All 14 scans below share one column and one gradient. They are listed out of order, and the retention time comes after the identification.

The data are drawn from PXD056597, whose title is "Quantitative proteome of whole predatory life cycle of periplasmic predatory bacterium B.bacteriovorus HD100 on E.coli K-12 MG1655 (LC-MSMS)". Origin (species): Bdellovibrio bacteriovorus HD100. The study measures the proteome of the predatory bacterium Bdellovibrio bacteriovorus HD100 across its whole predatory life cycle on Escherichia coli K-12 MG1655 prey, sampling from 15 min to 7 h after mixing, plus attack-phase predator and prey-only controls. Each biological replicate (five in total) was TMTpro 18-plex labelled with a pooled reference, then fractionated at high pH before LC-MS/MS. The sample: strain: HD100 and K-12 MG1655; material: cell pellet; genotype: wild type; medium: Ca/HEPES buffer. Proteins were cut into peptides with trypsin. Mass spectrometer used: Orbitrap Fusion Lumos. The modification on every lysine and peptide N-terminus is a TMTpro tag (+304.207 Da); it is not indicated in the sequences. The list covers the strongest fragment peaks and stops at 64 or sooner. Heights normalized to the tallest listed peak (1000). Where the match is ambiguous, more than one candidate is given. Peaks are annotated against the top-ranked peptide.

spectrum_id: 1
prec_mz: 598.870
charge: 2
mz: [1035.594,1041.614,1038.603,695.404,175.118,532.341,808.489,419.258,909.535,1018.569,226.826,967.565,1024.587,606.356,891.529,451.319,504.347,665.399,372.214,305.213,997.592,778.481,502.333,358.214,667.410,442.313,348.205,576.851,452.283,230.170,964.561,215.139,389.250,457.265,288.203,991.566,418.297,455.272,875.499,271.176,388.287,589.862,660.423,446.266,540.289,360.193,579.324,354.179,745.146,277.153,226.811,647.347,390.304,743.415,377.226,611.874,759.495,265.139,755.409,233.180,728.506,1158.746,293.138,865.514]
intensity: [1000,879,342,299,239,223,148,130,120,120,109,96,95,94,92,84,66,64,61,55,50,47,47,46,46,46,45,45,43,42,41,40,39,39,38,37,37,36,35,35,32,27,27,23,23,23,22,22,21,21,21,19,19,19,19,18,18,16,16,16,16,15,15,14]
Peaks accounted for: 175.118 (y1 +R); 288.203 (y2 +I); 389.250 (y3 +T); 502.333 (y4 +I); 665.399 (y5 +Y); 778.481 (y6 +I); 419.258 (b1 +N); 532.341 (b2 +I); 695.404 (b3 +Y); 808.489 (b4 +I); 909.535 (b5 +T); 271.176 (y2-NH3); 891.529 (b5-H2O); 504.347 (a2); 667.410 (a3); 589.862 (prec-H2O 2+); 305.213 (tag ion)
Candidates:
1) NIYITIR - very strong
RT (min): 65.5

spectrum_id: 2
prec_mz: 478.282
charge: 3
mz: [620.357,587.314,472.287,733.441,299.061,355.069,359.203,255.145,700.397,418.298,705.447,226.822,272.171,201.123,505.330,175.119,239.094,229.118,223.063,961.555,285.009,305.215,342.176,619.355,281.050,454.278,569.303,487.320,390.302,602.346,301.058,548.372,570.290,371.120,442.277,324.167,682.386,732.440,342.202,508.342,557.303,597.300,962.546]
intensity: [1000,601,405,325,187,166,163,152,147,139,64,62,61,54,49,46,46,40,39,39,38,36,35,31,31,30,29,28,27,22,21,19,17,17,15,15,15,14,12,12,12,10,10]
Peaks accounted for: 175.119 (y1 +R); 272.171 (y2 +P); 359.203 (y3 +S); 472.287 (y4 +L); 587.314 (y5 +D); 700.397 (y6 +L); 418.298 (b1 +L); 505.330 (b2 +S); 620.357 (b3 +D); 733.441 (b4 +L); 961.555 (b6 +LD); 255.145 (y2-NH3); 342.176 (y3-NH3); 454.278 (y4-H2O); 569.303 (y5-H2O); 570.290 (y5-NH3); 682.386 (y6-H2O); 487.320 (b2-H2O); 602.346 (b3-H2O); 390.302 (a1); 705.447 (a4); 201.123 (int(LS)); 229.118 (int(DL)); 342.202 (int(DLL)); 305.215 (tag ion)
Candidates:
1) LSDLLDLSPR - very strong
RT (min): 85.9

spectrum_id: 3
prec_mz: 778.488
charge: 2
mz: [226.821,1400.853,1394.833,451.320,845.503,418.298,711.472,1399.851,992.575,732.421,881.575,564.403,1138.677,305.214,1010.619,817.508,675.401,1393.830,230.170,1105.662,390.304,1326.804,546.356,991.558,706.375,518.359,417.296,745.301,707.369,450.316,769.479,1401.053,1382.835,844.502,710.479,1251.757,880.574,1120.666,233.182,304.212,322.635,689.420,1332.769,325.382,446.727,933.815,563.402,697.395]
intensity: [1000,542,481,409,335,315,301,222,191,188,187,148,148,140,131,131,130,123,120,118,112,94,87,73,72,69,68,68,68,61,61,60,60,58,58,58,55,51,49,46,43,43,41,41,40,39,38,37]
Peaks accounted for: 451.320 (y1 +K); 564.403 (y2 +L); 711.472 (y3 +F); 881.575 (y5 +GI); 1010.619 (y6 +E); 1138.677 (y7 +Q); 418.298 (b1 +L); 546.356 (b2 +Q); 675.401 (b3 +E); 732.421 (b4 +G); 845.503 (b5 +I); 992.575 (b6 +F); 1105.662 (b7 +L); 1120.666 (y7-H2O); 390.304 (a1); 518.359 (a2); 817.508 (a5); 769.479 (prec-H2O 2+); 305.214 (tag ion)
Candidates:
1) LQEGIFLK - very strong
RT (min): 79.5

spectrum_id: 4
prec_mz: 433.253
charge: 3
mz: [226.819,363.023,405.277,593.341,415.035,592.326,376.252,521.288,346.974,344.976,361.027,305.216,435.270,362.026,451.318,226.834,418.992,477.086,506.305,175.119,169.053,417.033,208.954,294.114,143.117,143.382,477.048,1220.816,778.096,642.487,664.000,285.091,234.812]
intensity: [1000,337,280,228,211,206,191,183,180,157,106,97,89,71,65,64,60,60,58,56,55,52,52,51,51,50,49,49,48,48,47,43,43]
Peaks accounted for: 175.119 (y1 +R); 435.270 (y3 +FL); 506.305 (y4 +A); 593.341 (y5 +S); 521.288 (b2 +SE); 592.326 (b3 +A); 305.216 (tag ion)
Candidates:
1) SEALSAFLR - very strong
RT (min): 76.8

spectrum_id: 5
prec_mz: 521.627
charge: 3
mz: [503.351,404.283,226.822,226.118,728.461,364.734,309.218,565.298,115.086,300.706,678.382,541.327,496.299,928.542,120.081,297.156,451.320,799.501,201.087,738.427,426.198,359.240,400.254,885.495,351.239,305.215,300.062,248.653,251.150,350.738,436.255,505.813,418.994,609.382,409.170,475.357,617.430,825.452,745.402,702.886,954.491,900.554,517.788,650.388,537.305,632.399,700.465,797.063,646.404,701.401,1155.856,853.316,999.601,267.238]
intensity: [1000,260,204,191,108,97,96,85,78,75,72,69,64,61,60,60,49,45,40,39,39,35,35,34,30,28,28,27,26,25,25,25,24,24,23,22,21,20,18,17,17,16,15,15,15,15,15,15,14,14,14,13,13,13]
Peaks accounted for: 359.240 (y3 +LAR); 496.299 (y4 +H); 248.653 (y4 2+); 609.382 (y5 +I); 738.427 (y6 +E); 885.495 (y7 +F); 436.255 (b1 +M); 565.298 (b2 +E); 678.382 (b3 +I); 825.452 (b4 +F); 954.491 (b5 +E); 537.305 (a2); 650.388 (a3); 120.081 (imm. F); 305.215 (tag ion)
Candidates:
1) MEIFEIHLAR - very strong
RT (min): 81.3

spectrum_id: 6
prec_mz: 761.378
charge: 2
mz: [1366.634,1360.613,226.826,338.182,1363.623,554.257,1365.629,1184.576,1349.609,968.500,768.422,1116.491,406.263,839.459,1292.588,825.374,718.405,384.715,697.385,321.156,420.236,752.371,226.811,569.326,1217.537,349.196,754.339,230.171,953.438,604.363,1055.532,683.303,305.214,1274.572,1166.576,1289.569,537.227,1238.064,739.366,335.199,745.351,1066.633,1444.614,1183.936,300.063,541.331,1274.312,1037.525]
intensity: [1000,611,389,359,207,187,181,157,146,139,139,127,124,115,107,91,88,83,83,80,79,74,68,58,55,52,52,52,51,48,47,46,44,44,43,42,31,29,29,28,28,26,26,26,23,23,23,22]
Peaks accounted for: 338.182 (y2 +YR); 554.257 (y4 +SE); 683.303 (y5 +E); 754.339 (y6 +A); 825.374 (y7 +A); 953.438 (y8 +Q); 1116.491 (y9 +Y); 406.263 (b1 +T); 569.326 (b2 +Y); 697.385 (b3 +Q); 768.422 (b4 +A); 839.459 (b5 +A); 968.500 (b6 +E); 1055.532 (b7 +S); 1184.576 (b8 +E); 321.156 (y2-NH3); 537.227 (y4-NH3); 1037.525 (b7-H2O); 1166.576 (b8-H2O); 541.331 (a2); 752.371 (prec-H2O 2+); 305.214 (tag ion)
Candidates:
1) TYQAAESEYR - very strong
RT (min): 40.5

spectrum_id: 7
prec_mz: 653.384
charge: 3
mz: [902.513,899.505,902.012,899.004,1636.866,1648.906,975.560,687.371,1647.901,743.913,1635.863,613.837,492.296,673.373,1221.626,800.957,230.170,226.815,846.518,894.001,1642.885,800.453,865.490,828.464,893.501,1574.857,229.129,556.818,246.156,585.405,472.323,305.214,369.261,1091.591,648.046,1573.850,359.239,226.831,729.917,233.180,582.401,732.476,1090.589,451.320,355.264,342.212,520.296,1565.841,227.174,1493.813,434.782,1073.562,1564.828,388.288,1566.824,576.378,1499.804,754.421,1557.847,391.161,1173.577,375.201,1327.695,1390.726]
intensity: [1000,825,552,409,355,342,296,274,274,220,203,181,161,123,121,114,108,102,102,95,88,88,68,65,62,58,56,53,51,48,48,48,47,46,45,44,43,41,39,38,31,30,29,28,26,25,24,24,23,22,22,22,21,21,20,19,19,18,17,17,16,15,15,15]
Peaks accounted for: 246.156 (y2 +AR); 359.239 (y3 +I); 472.323 (y4 +L); 585.405 (y5 +L); 732.476 (y6 +F); 846.518 (y7 +N); 975.560 (y8 +E); 1090.589 (y9 +D); 1221.626 (y10 +M); 369.261 (b1 2+ +K); 434.782 (b2 2+ +M); 492.296 (b3 2+ +D); 556.818 (b4 2+ +E); 613.837 (b5 2+ +N); 687.371 (b6 2+ +F); 743.913 (b7 2+ +L); 800.453 (b8 2+ +L); 229.129 (y2-NH3); 342.212 (y3-NH3); 1073.562 (y9-NH3); 375.201 (int(NFL)); 391.161 (int(ENF)); 305.214 (tag ion); 800.957 (b8 2+ isotope)
Candidates:
1) KMDENFLLIAR - very strong
RT (min): 76.8

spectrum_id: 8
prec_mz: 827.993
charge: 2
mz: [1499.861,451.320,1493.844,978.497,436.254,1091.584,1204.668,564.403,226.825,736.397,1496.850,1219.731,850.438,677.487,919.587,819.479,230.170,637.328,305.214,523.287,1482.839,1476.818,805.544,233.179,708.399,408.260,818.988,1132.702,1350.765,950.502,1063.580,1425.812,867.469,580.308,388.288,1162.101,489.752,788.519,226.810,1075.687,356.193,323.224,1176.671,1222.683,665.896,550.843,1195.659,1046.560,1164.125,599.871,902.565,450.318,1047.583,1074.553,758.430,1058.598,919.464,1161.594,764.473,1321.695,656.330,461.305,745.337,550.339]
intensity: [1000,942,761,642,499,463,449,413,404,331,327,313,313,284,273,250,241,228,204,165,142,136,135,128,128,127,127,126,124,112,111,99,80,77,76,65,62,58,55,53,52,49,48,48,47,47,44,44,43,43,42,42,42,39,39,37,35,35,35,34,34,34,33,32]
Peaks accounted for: 451.320 (y1 +K); 564.403 (y2 +L); 677.487 (y3 +L); 805.544 (y4 +Q); 919.587 (y5 +N); 1075.687 (y7 +GV); 1132.702 (y8 +G); 1219.731 (y9 +S); 436.254 (b1 +M); 523.287 (b2 +S); 580.308 (b3 +G); 637.328 (b4 +G); 736.397 (b5 +V); 850.438 (b6 +N); 978.497 (b7 +Q); 1091.584 (b8 +L); 1204.668 (b9 +L); 788.519 (y4-NH3); 902.565 (y5-NH3); 1074.553 (b8-NH3); 408.260 (a1); 708.399 (a5); 950.502 (a7); 1176.671 (a9); 818.988 (prec-H2O 2+); 819.479 (prec-NH3 2+); 356.193 (int(NQL)); 305.214 (tag ion)
Candidates:
1) MSGGVNQLLK - very strong
RT (min): 69.2

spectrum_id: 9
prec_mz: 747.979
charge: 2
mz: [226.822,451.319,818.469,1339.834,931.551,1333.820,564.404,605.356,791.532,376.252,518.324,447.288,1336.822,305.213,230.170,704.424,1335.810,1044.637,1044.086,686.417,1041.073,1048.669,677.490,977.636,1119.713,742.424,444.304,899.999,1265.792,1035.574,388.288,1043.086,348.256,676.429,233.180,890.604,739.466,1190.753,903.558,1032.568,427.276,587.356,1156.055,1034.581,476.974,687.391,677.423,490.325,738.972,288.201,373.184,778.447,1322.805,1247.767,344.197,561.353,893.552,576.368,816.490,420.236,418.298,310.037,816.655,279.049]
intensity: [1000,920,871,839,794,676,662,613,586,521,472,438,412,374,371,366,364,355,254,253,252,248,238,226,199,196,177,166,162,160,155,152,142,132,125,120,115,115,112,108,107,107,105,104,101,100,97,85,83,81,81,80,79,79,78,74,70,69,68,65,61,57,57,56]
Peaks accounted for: 451.319 (y1 +K); 564.404 (y2 +L); 677.490 (y3 +I); 791.532 (y4 +N); 890.604 (y5 +V); 977.636 (y6 +S); 1048.669 (y7 +A); 1119.713 (y8 +A); 376.252 (b1 +A); 447.288 (b2 +A); 518.324 (b3 +A); 605.356 (b4 +S); 704.424 (b5 +V); 818.469 (b6 +N); 931.551 (b7 +I); 1044.637 (b8 +L); 686.417 (b5-H2O); 348.256 (a1); 490.325 (a3); 676.429 (a5); 903.558 (a7); 738.972 (prec-H2O 2+); 739.466 (prec-NH3 2+); 305.213 (tag ion)
Candidates:
1) AAASVNILK - very strong
RT (min): 65.3

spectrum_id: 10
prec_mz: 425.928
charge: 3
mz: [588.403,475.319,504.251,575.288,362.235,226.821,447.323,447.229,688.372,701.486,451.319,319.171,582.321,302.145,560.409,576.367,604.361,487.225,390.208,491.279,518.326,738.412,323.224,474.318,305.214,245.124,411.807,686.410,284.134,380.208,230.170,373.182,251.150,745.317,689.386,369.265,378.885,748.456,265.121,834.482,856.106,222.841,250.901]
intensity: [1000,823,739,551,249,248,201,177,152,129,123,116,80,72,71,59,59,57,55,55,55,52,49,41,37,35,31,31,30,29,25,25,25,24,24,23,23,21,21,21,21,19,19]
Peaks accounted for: 319.171 (y3 +GSR); 390.208 (y4 +A); 447.229 (y5 +G); 504.251 (y6 +G); 575.288 (y7 +A); 688.372 (y8 +L); 362.235 (b1 +G); 475.319 (b2 +I); 588.403 (b3 +I); 701.486 (b4 +L); 245.124 (y2-NH3); 302.145 (y3-NH3); 373.182 (y4-NH3); 487.225 (y6-NH3); 447.323 (a2); 560.409 (a3); 305.214 (tag ion)
Candidates:
1) GIILAGGAGSR - very strong
RT (min): 56.7

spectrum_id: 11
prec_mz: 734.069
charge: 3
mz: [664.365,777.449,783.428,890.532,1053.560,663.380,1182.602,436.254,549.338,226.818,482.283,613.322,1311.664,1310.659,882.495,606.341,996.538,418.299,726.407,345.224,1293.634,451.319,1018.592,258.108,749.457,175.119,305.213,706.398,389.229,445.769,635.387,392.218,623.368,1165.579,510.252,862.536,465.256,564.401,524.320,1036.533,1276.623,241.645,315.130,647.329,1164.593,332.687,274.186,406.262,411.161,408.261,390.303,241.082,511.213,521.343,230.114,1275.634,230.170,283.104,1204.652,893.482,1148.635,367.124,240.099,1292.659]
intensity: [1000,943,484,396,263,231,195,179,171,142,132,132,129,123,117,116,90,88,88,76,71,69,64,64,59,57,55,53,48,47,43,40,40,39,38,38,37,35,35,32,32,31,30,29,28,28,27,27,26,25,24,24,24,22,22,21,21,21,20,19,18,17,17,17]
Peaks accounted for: 175.119 (y1 +R); 274.186 (y2 +V); 345.224 (y3 +A); 482.283 (y4 +H); 241.645 (y4 2+); 613.322 (y5 +M); 726.407 (y6 +L); 783.428 (y7 +G); 392.218 (y7 2+); 882.495 (y8 +V); 996.538 (y9 +N); 1053.560 (y10 +G); 1182.602 (y11 +E); 1310.659 (y12 +Q); 436.254 (b1 +M); 549.338 (b2 +I); 664.365 (b3 +D); 777.449 (b4 +L); 890.532 (b5 +I); 1018.592 (b6 +Q); 1204.652 (b8 +EG); 465.256 (y4-NH3); 1036.533 (y10-NH3); 1164.593 (y11-H2O); 1165.579 (y11-NH3); 1292.659 (y12-H2O); 1293.634 (y12-NH3); 408.261 (a1); 521.343 (a2); 749.457 (a4); 862.536 (a5); 230.114 (int(QE-CO)); 240.099 (int(QE-H2O)); 258.108 (int(QE)); 315.130 (int(QEG)); 305.213 (tag ion); 1311.664 (y12 isotope)
Candidates:
1) MIDLIQEGNVGLMHAVR - very strong
RT (min): 85.2

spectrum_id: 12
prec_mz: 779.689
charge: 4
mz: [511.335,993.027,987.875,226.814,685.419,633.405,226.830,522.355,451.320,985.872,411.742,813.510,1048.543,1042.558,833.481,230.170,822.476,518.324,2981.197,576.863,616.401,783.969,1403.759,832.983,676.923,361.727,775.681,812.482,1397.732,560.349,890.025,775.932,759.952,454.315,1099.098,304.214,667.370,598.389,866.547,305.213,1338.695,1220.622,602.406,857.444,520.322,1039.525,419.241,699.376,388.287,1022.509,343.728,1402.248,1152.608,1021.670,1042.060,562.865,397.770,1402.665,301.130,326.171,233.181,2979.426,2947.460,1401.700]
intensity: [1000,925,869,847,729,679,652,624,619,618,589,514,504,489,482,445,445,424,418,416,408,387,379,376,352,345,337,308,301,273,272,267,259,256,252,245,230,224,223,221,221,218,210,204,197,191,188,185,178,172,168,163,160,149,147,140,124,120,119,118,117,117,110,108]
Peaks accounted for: 451.320 (y1 +K); 304.214 (y2 2+ +R); 361.727 (y3 2+ +D); 419.241 (y4 2+ +D); 1039.525 (y6 +SD); 1152.608 (y7 +L); 1338.695 (y8 +W); 397.770 (b2 2+ +GK); 454.315 (b3 2+ +L); 1021.670 (b4 +N); 511.335 (b4 2+); 616.401 (b6 2+ +PI); 832.983 (b10 2+); 1022.509 (y6-NH3); 305.213 (tag ion); 833.481 (b10 2+ isotope)
Candidates:
1) GKLNPIGDNFIWLSDDDRK - very strong
RT (min): 82.3

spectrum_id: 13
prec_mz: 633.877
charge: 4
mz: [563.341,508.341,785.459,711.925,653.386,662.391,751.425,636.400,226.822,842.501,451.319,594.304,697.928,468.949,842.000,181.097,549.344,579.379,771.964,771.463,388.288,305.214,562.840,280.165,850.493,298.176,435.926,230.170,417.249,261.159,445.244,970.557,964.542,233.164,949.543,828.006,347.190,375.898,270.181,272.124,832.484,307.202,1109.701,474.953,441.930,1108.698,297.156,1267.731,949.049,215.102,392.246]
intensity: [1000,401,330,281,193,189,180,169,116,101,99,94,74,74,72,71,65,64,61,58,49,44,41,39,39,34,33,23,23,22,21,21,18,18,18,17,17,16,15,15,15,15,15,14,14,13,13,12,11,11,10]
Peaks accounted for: 451.319 (y1 +K); 508.341 (y2 +G); 579.379 (y3 +A); 636.400 (y4 +G); 751.425 (y5 +D); 850.493 (y6 +V); 392.246 (b1 +S); 594.304 (b3 +SD); 563.341 (b5 2+ +VK); 662.391 (b7 2+ +PT); 711.925 (b8 2+ +V); 785.459 (b9 2+ +F); 842.000 (b10 2+ +L); 949.049 (b12 2+ +VD); 832.484 (y6-H2O); 653.386 (b7-H2O 2+); 215.102 (int(DV)); 233.164 (int(FL-CO)); 261.159 (int(FL)); 272.124 (int(VDG)); 280.165 (int(PTV-H2O)); 298.176 (int(PTV)); 445.244 (int(PTVF)); 305.214 (tag ion); 842.501 (b10 2+ isotope); 949.543 (b12 2+ isotope)
Candidates:
1) SSDVKPTVFLVDGAGK - very strong
RT (min): 73.8

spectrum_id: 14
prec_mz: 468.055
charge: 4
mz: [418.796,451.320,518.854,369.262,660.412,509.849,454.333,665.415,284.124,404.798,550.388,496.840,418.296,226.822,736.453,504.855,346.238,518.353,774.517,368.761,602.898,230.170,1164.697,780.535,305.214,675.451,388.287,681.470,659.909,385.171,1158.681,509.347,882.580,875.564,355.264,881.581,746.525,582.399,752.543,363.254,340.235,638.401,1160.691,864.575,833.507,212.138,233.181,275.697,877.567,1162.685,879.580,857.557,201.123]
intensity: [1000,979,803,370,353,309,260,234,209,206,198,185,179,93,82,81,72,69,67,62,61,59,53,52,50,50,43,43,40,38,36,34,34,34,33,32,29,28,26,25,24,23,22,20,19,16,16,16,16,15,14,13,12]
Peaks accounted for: 451.320 (y1 +K); 550.388 (y2 +V); 275.697 (y2 2+); 665.415 (y3 +D); 736.453 (y4 +A); 833.507 (y5 +P); 369.262 (b1 2+ +K); 418.796 (b2 2+ +V); 518.854 (b4 2+ +VT); 602.898 (b6 2+ +PA); 660.412 (b7 2+ +D); 509.849 (b4-H2O 2+); 201.123 (int(VT)); 284.124 (int(PAD)); 385.171 (int(TPAD)); 305.214 (tag ion)
Candidates:
1) KVVTPADVK - very strong
RT (min): 54.8